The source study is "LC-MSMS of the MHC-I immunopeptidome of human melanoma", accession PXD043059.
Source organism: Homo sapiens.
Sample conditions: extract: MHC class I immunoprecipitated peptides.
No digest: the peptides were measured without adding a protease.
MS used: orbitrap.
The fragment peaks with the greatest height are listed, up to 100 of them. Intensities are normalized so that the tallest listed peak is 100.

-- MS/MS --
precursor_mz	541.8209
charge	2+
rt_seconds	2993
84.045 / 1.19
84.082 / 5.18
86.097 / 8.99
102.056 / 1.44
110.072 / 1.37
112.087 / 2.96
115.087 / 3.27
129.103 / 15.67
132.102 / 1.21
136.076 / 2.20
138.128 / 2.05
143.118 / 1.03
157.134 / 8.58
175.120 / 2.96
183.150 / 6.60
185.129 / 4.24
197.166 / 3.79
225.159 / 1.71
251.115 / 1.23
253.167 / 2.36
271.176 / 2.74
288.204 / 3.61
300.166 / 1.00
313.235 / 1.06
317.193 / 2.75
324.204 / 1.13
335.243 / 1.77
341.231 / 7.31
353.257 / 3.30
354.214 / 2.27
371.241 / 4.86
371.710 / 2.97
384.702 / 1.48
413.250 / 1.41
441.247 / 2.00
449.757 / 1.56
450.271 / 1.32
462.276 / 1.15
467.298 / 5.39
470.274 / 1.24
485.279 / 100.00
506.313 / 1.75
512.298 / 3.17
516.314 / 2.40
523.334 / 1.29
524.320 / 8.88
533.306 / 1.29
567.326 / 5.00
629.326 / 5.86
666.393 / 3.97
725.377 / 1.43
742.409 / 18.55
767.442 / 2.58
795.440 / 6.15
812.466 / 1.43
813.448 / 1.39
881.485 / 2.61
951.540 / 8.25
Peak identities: 84.05 is Imm-E-H2O | 86.10 is Imm-L/I | 102.06 is Imm-E | 112.09 is Imm-R-NH3 | 132.10 is y1 | 157.13 is a2 | 185.13 is b2 | 271.18 is y2-NH3 | 288.20 is y2 | 313.24 is a3 | 324.20 is b3-NH3 | 341.23 is b3 | 371.71 is y6++ | 441.25 is y7-NH3++ | 449.76 is y7++ | 516.31 is y4 | 533.31 is p-NH3++ | 567.33 is b5 | 666.39 is b6 | 725.38 is y6-NH3 | 742.41 is y6 | 767.44 is a7 | 795.44 is b7 | 881.49 is y7-NH3 | 951.54 is b8
Proposed peptide: ALRPEVERL [0.99]
Elemental formula: C47H83N15O14
Matched intensity: 34%
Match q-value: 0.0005
Protein: Dystonin (DST, Q03001)
Position in protein: 375-383
Precursor neutral mass: 1081.627 Da